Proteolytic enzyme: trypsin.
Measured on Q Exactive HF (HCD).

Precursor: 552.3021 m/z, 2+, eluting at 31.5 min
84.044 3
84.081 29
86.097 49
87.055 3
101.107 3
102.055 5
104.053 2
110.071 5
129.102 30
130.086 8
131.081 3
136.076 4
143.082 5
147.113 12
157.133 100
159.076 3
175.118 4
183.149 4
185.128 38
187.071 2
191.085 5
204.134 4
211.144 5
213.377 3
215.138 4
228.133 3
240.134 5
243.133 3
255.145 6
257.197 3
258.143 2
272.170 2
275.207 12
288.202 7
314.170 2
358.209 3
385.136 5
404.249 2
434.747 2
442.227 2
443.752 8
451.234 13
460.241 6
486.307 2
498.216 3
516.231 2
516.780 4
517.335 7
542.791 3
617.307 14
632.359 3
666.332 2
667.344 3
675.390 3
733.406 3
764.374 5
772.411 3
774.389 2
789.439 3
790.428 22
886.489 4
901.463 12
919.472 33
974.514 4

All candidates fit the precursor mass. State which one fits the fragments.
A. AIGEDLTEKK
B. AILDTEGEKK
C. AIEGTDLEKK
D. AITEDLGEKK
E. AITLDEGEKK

(C)
Matches among the b and y ions: 8 for A, 7 for B, 12 for C, 7 for D and 7 for E.

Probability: 0.99
Peak assignments: a2 = 157.133, imm. L/I = 86.097, b2 = 185.128, y8 = 919.472, y1-H2O = 129.102, imm. K-NH3 = 84.081, y7 = 790.428, y8-H2O++ = 451.234, y1 = 147.113, y2 = 275.207, y8-H2O = 901.463, y1-NH3 = 130.086, y4 = 517.335, y8++ = 460.241, imm. E = 102.055, internal-EK-H2O = 240.134, y9++ = 516.780, internal-IE-CO = 215.138, y5 = 632.359, y7-H2O = 772.411, y6 = 733.406, internal-IE = 243.133, internal-GT = 159.076, imm. E-H2O = 84.044, imm. K = 101.107, internal-GT-CO = 131.081, y2-H2O = 257.197, internal-EG = 187.071, b3 = 314.170, y3 = 404.249, internal-EK = 258.143